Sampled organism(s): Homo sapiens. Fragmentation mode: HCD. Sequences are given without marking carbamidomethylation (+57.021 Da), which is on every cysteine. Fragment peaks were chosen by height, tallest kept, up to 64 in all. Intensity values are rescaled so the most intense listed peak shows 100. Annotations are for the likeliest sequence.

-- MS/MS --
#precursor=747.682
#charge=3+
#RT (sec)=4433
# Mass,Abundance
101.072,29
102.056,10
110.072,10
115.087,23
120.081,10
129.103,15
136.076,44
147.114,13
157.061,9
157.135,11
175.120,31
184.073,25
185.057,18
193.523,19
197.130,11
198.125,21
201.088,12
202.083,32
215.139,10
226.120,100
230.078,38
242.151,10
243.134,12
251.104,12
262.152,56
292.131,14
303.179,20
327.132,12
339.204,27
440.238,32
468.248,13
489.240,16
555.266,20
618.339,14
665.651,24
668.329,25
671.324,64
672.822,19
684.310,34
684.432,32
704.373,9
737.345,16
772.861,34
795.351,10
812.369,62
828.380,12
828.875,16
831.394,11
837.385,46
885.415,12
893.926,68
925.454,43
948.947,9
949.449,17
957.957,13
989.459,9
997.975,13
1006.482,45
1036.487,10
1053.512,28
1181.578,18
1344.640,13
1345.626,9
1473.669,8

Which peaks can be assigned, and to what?
y1 175.12, y2 303.18, y3 440.24, y4 555.27, y5 684.31, y6 812.37, y7 925.45, y8 1053.51, y9 1181.58, y10 1344.64, y10++ 672.82, y11 1473.67, y11++ 737.35, y12++ 772.86, y13++ 837.39, y14++ 893.93, y15++ 957.96, y16++ 1006.48, y16+++ 671.32, b2 230.08, b3 327.13, y8-NH3 1036.49, y13-H2O++ 828.38, y13-NH3++ 828.88, y14-NH3++ 885.42, y15-H2O++ 948.95, y15-NH3++ 949.45, y16-NH3++ 997.98, a2 202.08, internal PQ-CO 198.13, internal EA 201.09, internal LE-CO 215.14, internal PQ 226.12, internal QL 242.15, internal LE 243.13, internal YQ 292.13, internal PQL 339.20, internal PQLE 468.25, internal PQLEAE 668.33, immonium Q 101.07, immonium E 102.06, immonium H 110.07, immonium Y 136.08

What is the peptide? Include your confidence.
NDPQLEAEYQQLQEDHQR
Confidence: 99%